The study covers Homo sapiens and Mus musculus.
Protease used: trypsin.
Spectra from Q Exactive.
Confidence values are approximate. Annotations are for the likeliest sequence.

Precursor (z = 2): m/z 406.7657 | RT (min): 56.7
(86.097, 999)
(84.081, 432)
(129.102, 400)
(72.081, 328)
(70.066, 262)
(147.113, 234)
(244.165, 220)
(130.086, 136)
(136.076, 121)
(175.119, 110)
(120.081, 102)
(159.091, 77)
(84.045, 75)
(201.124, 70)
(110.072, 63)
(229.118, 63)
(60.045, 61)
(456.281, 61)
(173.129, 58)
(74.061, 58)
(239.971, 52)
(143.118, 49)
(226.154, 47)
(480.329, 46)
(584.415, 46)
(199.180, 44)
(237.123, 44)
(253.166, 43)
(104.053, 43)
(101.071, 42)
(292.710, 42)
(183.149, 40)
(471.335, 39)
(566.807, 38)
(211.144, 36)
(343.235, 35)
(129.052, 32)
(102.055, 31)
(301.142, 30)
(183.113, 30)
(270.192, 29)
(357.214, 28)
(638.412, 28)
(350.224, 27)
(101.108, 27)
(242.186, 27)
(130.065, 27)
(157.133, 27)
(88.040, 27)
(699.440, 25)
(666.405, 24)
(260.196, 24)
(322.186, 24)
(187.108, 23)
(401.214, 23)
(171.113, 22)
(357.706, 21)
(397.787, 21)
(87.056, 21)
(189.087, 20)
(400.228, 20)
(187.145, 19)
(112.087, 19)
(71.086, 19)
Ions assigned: 147.113 is y1 | 244.165 is y2 | 343.235 is y3 | 584.415 is y5 | 292.710 is y5++ | 699.440 is y6 | 350.224 is y6++ | 229.118 is b2 | 129.102 is y1-H2O | 130.086 is y1-NH3 | 226.154 is y2-H2O | 201.124 is a2 | 242.186 is int(LK) | 357.214 is int(DLK) | 456.281 is int(DLKV) | 70.066 is imm(P) | 72.081 is imm(V) | 84.081 is imm(K-NH3) | 86.097 is imm(L/I) | 88.040 is imm(D) | 101.108 is imm(K)
What it could be:
* LDLKVPK (99%)
Mods: none; Molecular formula: C38H69N9O10; Precursor error: +0.1 ppm; Matched intensity: 67%; Cleavages seen: 5 of 6; Protein: Protein AHNAK2 (AHNAK2, Q8IVF2); Protein's organism: Homo sapiens; Order not shown by the fragments: L3-K4